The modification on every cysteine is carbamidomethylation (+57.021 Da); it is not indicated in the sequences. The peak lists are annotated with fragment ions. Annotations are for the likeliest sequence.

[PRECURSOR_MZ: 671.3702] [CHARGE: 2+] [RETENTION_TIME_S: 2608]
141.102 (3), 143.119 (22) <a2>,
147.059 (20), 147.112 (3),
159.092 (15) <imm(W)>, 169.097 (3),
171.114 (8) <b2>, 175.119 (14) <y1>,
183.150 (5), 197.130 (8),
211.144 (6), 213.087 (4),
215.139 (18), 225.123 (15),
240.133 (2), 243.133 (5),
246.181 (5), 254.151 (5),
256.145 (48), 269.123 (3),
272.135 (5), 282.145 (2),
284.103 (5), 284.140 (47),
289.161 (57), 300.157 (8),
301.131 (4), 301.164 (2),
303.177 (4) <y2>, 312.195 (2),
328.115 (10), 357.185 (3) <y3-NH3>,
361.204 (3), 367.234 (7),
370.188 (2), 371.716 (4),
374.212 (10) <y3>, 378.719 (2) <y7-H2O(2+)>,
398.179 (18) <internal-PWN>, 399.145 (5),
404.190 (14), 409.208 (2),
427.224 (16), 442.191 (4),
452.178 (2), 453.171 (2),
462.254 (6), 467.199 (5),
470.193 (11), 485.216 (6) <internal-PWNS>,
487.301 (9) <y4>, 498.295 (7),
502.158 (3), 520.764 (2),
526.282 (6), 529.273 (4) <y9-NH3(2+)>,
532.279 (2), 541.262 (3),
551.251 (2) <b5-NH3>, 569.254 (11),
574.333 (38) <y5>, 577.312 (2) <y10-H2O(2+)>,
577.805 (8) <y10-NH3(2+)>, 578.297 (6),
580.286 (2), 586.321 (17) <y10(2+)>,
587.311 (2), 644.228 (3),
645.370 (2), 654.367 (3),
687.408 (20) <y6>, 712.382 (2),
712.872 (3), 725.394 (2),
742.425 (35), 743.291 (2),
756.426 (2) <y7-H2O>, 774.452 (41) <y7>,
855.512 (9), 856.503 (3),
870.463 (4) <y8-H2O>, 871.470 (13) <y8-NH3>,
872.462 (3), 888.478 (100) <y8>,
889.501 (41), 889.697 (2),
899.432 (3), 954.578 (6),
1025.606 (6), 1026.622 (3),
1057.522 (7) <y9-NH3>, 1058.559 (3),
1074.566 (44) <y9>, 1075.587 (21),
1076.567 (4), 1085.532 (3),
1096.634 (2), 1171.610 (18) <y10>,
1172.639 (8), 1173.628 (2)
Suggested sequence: VAPWNSLSLAQR [99%]
Molecular formula: C60H96N18O17
Calculated monoisotopic mass: 1340.7201 Da
Precursor error: +4.3 ppm
Bonds covered: 10 of 11
Neutral mass: 1340.726 Da
Cleavage: one end was not made by the enzyme

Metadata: This sample is of Homo sapiens origin. The sample: material: seminal plasma; clinical group: healthy normozoospermic fertile. Proteolysis: trypsin. MS/MS acquired on Q Exactive HF.